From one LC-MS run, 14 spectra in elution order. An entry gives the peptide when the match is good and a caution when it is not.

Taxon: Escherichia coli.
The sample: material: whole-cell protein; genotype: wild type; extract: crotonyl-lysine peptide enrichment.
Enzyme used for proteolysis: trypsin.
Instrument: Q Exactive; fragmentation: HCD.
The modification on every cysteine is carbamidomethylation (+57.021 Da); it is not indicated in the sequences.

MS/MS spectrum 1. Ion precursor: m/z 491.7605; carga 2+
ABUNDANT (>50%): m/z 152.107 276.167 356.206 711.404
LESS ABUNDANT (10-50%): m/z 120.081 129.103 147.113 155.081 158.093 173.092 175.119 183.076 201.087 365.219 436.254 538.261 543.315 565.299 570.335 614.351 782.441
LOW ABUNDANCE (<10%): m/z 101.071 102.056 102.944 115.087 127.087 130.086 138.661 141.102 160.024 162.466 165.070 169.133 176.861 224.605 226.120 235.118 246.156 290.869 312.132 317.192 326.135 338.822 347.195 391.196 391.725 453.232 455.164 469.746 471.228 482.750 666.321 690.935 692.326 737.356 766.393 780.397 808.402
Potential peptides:
  EAAPAK(cr)AEK - likely
Peaks accounted for:
102.056: a1
129.103: y1-H2O
130.086: y1-NH3
147.113: y1
173.092: a2
183.076: b2-H2O
201.087: b2
347.195: y3
356.206: y6(2+)
365.219: int(PAK(cr))
391.725: y7(2+)
436.254: int(APAK(cr))
543.315: y4
565.299: int(PAK(cr)AE)
614.351: y5
711.404: y6
782.441: y7

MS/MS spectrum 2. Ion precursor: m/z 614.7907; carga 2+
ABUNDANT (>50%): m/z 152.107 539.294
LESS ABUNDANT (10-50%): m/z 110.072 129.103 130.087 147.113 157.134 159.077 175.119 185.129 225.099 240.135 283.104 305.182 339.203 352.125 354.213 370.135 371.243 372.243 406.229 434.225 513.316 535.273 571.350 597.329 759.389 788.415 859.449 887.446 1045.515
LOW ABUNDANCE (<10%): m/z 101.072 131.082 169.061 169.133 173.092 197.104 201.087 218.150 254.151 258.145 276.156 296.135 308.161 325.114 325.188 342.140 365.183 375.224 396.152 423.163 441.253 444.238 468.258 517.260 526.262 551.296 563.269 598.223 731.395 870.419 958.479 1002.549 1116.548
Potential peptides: none found

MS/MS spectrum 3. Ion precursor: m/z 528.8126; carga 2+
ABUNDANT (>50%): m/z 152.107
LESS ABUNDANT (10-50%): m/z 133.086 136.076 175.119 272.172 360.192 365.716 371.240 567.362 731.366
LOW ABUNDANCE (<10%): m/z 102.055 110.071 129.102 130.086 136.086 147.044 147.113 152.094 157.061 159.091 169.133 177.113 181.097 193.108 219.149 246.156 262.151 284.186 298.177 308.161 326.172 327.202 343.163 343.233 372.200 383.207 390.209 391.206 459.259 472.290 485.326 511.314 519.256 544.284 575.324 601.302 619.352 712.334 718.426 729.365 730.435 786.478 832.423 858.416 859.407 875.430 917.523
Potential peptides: unassigned

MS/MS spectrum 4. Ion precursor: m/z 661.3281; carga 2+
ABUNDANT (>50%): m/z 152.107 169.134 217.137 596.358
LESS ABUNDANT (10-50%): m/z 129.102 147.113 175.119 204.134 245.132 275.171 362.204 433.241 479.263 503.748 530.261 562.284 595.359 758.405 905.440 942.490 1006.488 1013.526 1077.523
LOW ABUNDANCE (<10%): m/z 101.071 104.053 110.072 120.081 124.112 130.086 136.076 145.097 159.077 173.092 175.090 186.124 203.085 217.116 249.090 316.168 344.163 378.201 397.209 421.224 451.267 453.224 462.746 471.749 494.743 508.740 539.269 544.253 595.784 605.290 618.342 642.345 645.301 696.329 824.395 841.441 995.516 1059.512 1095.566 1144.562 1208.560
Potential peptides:
  LMATM(ox)K(cr)EASAGK - near certain
Modifications: oxidation on M5 and crotonylation on K6; Bond coverage: 11 of 11; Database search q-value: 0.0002; Source protein: Large ribosomal subunit protein uL10 (rplJ, P0A7J5); Order not fixed by the main ion series: none
Peaks accounted for:
104.053: Imm-M
129.102: y1-H2O
130.086: y1-NH3
145.097: int(AT-CO)
147.113: y1
159.077: int(AS)
173.092: int(AT)
175.090: int(MA-CO)
186.124: y2-H2O
203.085: int(MA)
204.134: y2
217.137: a2
245.132: b2
249.090: int(TM(ox))
275.171: y3
316.168: b3
344.163: int(M(ox)K(cr))
362.204: y4
397.209: int(K(cr)EA)
421.224: y8-CH4SO(2+)
433.241: y5
453.224: y8(2+)
471.749: y9-CH4SO(2+)
494.743: y9-H2O(2+)
503.748: y9(2+)
530.261: y10-H2O(2+)
539.269: y10(2+)
562.284: y6
595.784: y11-H2O(2+)
758.405: y7
841.441: y8-CH4SO
905.440: y8
942.490: y9-CH4SO
1006.488: y9
1013.526: y10-CH4SO
1059.512: y10-H2O
1077.523: y10
1144.562: y11-CH4SO
1208.560: y11

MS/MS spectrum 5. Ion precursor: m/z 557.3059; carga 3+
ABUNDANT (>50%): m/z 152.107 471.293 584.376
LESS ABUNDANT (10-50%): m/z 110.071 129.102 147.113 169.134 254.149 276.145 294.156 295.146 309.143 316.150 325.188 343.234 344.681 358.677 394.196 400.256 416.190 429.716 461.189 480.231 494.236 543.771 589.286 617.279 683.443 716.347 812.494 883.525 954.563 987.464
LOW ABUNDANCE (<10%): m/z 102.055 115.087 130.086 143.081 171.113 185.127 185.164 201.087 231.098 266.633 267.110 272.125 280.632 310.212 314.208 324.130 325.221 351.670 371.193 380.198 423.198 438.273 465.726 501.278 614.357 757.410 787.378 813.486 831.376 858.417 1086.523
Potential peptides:
  GVHEGHVAAEVIAGK(cr)K - near certain
Modifications: crotonylation on K15; Bond coverage: 13 of 15; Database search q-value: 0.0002; Source protein: Dihydrolipoyl dehydrogenase (lpdA, P0A9P2); Order not fixed by the main ion series: G1-V2, G5-H6
Peaks accounted for:
102.055: Imm-E
110.071: Imm-H
115.087: int(AA-CO)
129.102: a2
130.086: y1-NH3
143.081: int(AA)
147.113: y1
171.113: int(VA)
185.127: int(IA)
201.087: int(AE)
254.149: int(GK(cr))
267.110: int(HE)
272.125: int(AAE)
276.145: b3-H2O
294.156: b3
309.143: b6(2+)
324.130: int(HEG)
325.188: int(AGK(cr))
325.221: y2-H2O
343.234: y2
358.677: b7(2+)
371.193: int(VAAE)
394.196: b8(2+)
400.256: y3
423.198: b4
429.716: b9(2+)
438.273: int(IAGK(cr))
461.189: int(HEGH)
471.293: y4
494.236: b10(2+)
543.771: b11(2+)
584.376: y5
589.286: a6
617.279: b6
683.443: y6
716.347: b7
757.410: y14(2+)
787.378: b8
812.494: y7
858.417: b9
883.525: y8
954.563: y9
987.464: b10
1086.523: b11

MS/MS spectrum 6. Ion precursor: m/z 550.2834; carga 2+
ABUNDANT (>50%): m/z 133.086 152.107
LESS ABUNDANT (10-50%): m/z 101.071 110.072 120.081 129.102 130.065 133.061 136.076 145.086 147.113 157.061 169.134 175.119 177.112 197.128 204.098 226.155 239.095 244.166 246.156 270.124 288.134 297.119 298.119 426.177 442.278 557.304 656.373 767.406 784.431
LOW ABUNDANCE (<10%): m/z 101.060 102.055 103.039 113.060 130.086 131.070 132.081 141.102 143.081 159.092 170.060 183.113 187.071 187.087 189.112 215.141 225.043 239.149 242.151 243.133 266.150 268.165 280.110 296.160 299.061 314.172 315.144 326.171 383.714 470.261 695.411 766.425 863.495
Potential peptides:
  EWQVDK(cr)AR - very likely
Modifications: crotonylation on K6; Bond coverage: 6 of 7; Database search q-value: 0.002; Source protein: SsrA-binding protein (smpB, P0A834); Order not fixed by the main ion series: E1-W2
Peaks accounted for:
101.071: Imm-Q
102.055: a1
159.092: Imm-W
175.119: y1
246.156: y2
288.134: a2
298.119: b2-H2O
383.714: y6-H2O(2+)
426.177: b3-H2O
442.278: y3
557.304: y4
656.373: y5
766.425: y6-H2O
767.406: y6-NH3
784.431: y6

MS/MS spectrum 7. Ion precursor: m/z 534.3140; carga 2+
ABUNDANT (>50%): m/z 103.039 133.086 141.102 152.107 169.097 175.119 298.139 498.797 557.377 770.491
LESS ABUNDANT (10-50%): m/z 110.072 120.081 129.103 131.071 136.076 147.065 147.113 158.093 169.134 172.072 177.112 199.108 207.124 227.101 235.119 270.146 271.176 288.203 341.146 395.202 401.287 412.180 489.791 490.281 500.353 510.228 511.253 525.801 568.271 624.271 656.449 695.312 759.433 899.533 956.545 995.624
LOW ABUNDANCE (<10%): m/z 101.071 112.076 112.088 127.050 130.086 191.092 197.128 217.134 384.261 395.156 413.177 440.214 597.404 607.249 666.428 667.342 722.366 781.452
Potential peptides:
  APEIAQLGLR - likely
Peaks accounted for:
101.071: Imm-Q
112.088: Imm-R-NH3
141.102: a2
158.093: y1-NH3
169.097: b2
175.119: y1
270.146: a3
271.176: y2-NH3
288.203: y2
298.139: b3
489.791: y9-H2O(2+)
490.281: y9-NH3(2+)
498.797: y9(2+)
525.801: prec-NH3(2+)
770.491: y7
899.533: y8

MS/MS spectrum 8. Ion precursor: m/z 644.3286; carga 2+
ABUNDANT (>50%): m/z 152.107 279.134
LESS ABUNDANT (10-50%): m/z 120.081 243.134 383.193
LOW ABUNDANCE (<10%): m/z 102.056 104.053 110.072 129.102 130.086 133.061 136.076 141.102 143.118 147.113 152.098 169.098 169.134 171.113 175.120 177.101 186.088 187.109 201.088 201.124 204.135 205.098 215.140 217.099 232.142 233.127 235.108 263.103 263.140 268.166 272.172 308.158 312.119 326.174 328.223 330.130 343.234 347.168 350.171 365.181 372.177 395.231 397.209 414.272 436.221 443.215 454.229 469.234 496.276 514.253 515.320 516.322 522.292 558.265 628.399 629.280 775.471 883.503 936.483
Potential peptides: no confident match

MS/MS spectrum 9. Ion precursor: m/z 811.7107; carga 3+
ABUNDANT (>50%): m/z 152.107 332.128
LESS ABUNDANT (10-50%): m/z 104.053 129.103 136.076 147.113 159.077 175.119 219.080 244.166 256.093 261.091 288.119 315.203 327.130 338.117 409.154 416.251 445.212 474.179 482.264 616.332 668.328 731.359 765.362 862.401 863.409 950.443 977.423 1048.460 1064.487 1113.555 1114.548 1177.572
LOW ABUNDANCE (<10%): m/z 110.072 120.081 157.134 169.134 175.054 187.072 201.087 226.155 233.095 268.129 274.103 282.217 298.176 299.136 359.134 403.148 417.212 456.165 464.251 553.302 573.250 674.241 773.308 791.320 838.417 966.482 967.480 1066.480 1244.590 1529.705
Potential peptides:
  ADSAEVSMIPSTK(cr)ADMDAETAPK - near certain
Modifications: crotonylation on K13; Bond coverage: 16 of 22; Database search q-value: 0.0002; Source protein: Probable transcriptional regulatory protein YebC (yebC, P67176); Order not fixed by the main ion series: A1-D2, A4-E5, S7-M8, P10-T12, A18-E19
Peaks accounted for:
104.053: Imm-M
129.103: y1-H2O
147.113: y1
159.077: a2
187.072: b2
226.155: y2-H2O
244.166: y2
256.093: b3-H2O
274.103: b3
288.119: int(SAE)
298.176: y3-NH3
315.203: y3
327.130: b4-H2O
403.148: int(DSAE)
416.251: y4
474.179: b5
482.264: int(PSTK(cr))
553.302: int(PSTK(cr)A)
573.250: b6
616.332: y6
668.328: int(PSTK(cr)AD)
731.359: y7
765.362: y14(2+)
773.308: b8-H2O
791.320: b8
862.401: y8
863.409: y8 M+1
977.423: y9
1048.460: y10
1244.590: y11
1529.705: y14

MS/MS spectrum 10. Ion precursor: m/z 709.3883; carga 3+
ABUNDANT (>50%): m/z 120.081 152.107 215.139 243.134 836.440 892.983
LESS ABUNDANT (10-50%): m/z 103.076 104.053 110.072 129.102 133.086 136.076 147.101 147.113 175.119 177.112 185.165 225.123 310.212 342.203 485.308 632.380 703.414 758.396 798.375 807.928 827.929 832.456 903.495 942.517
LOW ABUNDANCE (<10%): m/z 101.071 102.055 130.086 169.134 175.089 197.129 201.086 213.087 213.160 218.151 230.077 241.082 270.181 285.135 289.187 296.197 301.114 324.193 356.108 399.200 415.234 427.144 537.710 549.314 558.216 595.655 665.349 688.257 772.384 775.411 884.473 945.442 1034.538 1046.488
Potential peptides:
  ELVLGVVSHNFRPEFINR - near certain
Modifications: none; Bond coverage: 9 of 17; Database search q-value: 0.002; Source protein: Chaperone protein ClpB (clpB, P63285); Order not fixed by the main ion series: E1-L2, V7-S8, H9-R12, P13-E14, F15-N17
Peaks accounted for:
102.055: a1
110.072: Imm-H
120.081: Imm-F
175.119: y1
185.165: int(LV-CO)
213.160: int(LV)
215.139: a2
225.123: b2-H2O
243.134: b2
270.181: int(VLG)
324.193: b3-H2O
342.203: b3
549.314: y4
595.655: y15(3+)
665.349: y10(2+)
758.396: y12(2+)
775.411: y6
807.928: y13(2+)
827.929: y14-NH3(2+)
836.440: y14(2+)
884.473: y15-NH3(2+)
892.983: y15(2+)
942.517: y16(2+)

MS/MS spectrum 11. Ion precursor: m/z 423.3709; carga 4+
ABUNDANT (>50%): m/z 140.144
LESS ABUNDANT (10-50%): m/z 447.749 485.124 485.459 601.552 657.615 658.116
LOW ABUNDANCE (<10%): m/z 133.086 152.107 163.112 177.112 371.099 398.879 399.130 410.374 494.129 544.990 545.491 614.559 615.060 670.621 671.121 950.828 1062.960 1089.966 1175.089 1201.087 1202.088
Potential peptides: unidentified

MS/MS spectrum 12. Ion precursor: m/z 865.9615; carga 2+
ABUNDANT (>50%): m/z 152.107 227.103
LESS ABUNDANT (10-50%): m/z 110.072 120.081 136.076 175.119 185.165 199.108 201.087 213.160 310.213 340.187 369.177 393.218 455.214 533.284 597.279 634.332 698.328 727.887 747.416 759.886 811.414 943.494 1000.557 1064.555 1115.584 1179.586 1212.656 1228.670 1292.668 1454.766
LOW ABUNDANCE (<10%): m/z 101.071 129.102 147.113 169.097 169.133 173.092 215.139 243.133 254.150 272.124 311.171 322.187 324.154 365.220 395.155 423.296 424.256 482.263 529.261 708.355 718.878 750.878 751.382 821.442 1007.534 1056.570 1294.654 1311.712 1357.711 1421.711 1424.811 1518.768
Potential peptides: none found

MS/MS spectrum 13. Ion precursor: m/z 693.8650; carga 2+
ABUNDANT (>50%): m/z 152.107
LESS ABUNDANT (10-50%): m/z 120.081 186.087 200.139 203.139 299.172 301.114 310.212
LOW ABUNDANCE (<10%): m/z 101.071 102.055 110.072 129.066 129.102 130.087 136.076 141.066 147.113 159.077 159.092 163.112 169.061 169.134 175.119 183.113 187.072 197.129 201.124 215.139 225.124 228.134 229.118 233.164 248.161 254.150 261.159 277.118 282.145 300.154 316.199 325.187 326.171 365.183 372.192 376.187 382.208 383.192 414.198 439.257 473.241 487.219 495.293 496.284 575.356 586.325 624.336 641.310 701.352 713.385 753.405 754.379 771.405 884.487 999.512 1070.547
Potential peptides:
  GQLK(cr)EFLDANLA - near certain
Modifications: crotonylation on K4; Bond coverage: 9 of 11; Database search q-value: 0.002; Source protein: Thioredoxin 1 (trxA, P0AA27); Order not fixed by the main ion series: G1-Q2, L11-A12
Peaks accounted for:
101.071: Imm-Q
102.055: Imm-E
120.081: Imm-F
169.061: b2-NH3
186.087: b2
203.139: y2
282.145: b3-NH3
299.172: b3
300.154: y3-NH3
301.114: int(DAN)
376.187: int(FLD)
414.198: int(LDAN)
439.257: int(LK(cr)E)
473.241: int(K(cr)EF)
495.293: b4
586.325: int(LK(cr)EF)
624.336: b5
754.379: b6-NH3
771.405: b6
884.487: b7
999.512: b8
1070.547: b9

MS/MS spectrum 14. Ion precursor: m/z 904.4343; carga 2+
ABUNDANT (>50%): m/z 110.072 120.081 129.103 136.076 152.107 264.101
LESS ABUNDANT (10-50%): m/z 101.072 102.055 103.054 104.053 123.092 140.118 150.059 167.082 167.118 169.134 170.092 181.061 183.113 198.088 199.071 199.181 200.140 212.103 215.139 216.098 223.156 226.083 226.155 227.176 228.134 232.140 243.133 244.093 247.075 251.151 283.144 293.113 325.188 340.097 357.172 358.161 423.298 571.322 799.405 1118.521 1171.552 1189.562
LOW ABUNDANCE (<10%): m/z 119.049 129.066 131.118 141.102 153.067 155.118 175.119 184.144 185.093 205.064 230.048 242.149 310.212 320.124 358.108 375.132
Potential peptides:
  LLK(cr)CSEFGDAIIENM - very likely
Modifications: crotonylation on K3; Bond coverage: 7 of 14; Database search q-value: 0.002; Source protein: Isocitrate dehydrogenase [NADP] (icd, P08200); Order not fixed by the main ion series: C4-E6, F7-D9, I11-E13
Peaks accounted for:
102.055: Imm-E
104.053: Imm-M
120.081: Imm-F
150.059: y1
199.181: a2
227.176: b2
244.093: int(GDA)
247.075: y2-NH3
264.101: y2
320.124: int(FGD)
375.132: y3-H2O
423.298: b3
799.405: b6
1118.521: b9
1171.552: b10-H2O
1189.562: b10